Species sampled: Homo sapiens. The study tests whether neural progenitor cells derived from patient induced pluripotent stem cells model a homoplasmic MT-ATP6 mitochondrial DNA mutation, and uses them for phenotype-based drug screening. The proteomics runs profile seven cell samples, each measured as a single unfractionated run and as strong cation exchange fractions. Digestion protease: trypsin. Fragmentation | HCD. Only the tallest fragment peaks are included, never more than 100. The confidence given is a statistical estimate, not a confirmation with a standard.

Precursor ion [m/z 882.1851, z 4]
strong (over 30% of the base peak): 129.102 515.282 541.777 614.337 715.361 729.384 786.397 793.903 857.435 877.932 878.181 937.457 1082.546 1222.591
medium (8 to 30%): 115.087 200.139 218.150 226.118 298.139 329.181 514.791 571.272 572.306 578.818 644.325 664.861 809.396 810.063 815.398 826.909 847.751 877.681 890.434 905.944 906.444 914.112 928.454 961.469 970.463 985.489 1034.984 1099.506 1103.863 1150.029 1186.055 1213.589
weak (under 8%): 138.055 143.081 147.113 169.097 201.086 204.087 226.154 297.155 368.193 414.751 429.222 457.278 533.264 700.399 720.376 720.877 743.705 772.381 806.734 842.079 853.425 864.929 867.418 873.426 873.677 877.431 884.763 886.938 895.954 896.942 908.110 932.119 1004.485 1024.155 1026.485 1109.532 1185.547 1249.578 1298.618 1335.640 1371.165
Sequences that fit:
#1 AKEKDKKAEGAATEEEGTPKESEPQAAAEPAEAK, probability 0.99
Chemical formula: C147H241N41O59 | Mass error: -0.2 ppm | Protein: Brain acid soluble protein 1 (BASP1, P80723) | Location: 19-52 | Taxon: Homo sapiens | Observed mass: 3524.711 Da | Order not shown by the fragments: A1-K2, A8-E9, G10-A11, P19-E21, P30-E32
Assigned peaks: {"147.11": "y1", "218.15": "y2", "515.28": "y5", "644.33": "y6", "715.36": "y7", "786.40": "y8", "857.44": "y9", "429.22": "y9^2", "985.49": "y10", "1082.55": "y11", "541.78": "y11^2", "1298.62": "y13", "826.91": "y16^2", "877.43": "y17^2", "905.94": "y18^2", "970.46": "y19^2", "1034.98": "y20^2", "1099.51": "y21^2", "1150.03": "y22^2", "1185.55": "y23^2", "1249.58": "y25^2", "1109.53": "y32^3", "200.14": "b2", "329.18": "b3", "457.28": "b4", "572.31": "b5", "700.40": "b6", "414.75": "b7^2", "514.79": "b9^2", "578.82": "b11^2", "614.34": "b12^2", "664.86": "b13^2", "729.38": "b14^2", "793.90": "b15^2", "886.94": "b17^2", "937.46": "b18^2", "772.38": "b22^3", "1222.59": "b23^2", "815.40": "b23^3", "847.75": "b24^3", "890.43": "b25^3", "914.11": "b26^3", "961.47": "b28^3", "1004.49": "b29^3", "129.10": "y1-H2O", "533.26": "y11-NH3^2", "896.94": "y18-H2O^2", "720.38": "b14-H2O^2", "928.45": "b18-H2O^2", "1213.59": "b23-H2O^2", "877.68": "precursor-H2O^4", "877.93": "precursor-NH3^4", "115.09": "int. AA-CO", "143.08": "int. AA", "169.10": "int. PA", "201.09": "int. AE", "226.12": "int. PQ", "226.15": "int. PK", "297.16": "int. PQA", "298.14": "int. AEP", "368.19": "int. PQAA", "571.27": "int. PKESE", "720.88": "b14-H2O^2 iso1", "878.18": "precursor-NH3^4 iso1", "906.44": "y18^2 iso1", "1186.06": "y23^2 iso1"}